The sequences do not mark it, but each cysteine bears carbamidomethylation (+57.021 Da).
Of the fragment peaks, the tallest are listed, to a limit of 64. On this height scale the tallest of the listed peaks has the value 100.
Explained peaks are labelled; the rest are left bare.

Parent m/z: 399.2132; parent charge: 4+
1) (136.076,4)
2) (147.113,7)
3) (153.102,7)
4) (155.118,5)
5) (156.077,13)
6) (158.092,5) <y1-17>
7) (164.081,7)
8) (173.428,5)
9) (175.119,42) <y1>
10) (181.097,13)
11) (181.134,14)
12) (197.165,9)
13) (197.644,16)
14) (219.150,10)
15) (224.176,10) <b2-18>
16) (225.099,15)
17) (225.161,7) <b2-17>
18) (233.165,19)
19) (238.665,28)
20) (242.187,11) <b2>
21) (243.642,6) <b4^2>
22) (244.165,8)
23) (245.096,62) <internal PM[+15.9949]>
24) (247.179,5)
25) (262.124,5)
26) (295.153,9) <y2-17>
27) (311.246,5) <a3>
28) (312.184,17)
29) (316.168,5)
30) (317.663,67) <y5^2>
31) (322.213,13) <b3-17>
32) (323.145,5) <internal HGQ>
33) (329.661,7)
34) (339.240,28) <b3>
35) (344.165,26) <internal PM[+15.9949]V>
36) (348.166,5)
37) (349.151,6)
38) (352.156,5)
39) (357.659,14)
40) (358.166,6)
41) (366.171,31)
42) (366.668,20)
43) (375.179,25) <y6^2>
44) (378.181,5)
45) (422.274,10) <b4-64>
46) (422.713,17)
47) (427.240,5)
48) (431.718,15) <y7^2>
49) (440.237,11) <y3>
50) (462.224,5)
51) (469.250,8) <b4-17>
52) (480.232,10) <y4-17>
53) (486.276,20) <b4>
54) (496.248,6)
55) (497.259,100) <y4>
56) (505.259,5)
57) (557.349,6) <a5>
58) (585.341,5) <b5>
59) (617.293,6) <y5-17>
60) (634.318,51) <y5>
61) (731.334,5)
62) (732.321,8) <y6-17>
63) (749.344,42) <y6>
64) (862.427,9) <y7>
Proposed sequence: KIPM[+15.9949]VFLN[+0.9840]HGQHR [0.98]
Mods: oxidation on M4 and deamidation on N8 | Calculated mass: 1592.8246 Da | Error: -0.5 ppm | Intensity explained: 64% | Protein: 2-hydroxyglutaryl-CoA dehydratase D-component (hgdB, D5RC19) | Protein's organism: Fusobacterium nucleatum | Order taken from the database: K1-I2, Q11-H12

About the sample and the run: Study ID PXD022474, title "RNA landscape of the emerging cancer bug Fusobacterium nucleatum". The sample was prepared from Fusobacterium nucleatum subsp. nucleatum ATCC 23726. Conditions of this sample: strain: ATCC 23726. The peptides result from digestion with trypsin. Instrument used: Orbitrap Fusion. Fragmentation used: HCD.